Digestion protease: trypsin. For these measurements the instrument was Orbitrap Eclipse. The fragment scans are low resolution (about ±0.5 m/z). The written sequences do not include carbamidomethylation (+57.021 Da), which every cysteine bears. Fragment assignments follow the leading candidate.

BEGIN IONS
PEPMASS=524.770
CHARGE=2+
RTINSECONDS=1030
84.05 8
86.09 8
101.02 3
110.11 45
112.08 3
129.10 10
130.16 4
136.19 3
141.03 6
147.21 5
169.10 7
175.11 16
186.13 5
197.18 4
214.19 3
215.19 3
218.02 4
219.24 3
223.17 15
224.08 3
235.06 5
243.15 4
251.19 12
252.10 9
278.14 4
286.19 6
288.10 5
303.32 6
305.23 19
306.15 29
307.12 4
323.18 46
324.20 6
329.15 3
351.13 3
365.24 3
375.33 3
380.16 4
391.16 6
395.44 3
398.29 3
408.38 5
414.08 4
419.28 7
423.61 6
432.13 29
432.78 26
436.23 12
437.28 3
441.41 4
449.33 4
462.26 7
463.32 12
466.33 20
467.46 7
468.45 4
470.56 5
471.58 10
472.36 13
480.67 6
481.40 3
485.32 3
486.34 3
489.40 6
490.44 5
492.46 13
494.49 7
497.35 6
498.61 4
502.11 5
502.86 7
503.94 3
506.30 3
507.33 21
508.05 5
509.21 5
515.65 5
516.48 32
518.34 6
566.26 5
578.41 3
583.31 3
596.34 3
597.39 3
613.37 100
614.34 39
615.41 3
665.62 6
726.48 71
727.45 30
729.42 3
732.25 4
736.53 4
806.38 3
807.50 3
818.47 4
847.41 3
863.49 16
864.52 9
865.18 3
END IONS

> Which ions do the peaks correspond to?
y1	175.11
y3	466.33
y4	613.37
y5	726.48
y6	863.49
y6^2+	432.13
b2	186.13
b3	323.18
b4	436.23
b5	583.31
y2-NH3	286.19
y4-NH3	596.34
b2-NH3	169.10
b3-H2O	305.23
b3-NH3	306.15
b4-NH3	419.28
b6-NH3	729.42
imm L/I	86.09
imm H	110.11
imm Y	136.19
b4 isotope	437.28
y3 isotope	467.46
y4 isotope	614.34
y5 isotope	727.45
y6 isotope	864.52

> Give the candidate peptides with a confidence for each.
ANHIFYQR (99%)

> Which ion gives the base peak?
The peak at m/z 613.37 is assigned to y4, which represents the last 4 residues (FYQR), charge 1+.